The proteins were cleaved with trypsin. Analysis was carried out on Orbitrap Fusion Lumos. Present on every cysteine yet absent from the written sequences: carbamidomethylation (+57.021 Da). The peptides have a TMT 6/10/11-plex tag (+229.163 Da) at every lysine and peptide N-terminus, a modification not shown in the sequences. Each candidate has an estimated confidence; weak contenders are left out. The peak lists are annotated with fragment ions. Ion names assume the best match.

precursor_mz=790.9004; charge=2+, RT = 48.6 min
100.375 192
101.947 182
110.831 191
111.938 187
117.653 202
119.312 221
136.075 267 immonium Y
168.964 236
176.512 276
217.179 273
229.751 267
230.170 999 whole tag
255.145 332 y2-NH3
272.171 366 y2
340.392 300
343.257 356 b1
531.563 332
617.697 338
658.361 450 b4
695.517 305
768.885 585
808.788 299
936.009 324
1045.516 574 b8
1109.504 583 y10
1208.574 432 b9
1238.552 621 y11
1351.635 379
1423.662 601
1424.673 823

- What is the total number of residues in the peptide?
  12 residues in total.

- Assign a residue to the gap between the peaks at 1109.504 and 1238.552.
  Delta = 129.048; match: glutamate (E) (residue mass 129.043).

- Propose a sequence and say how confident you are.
    LEGEACGVYTPR, secure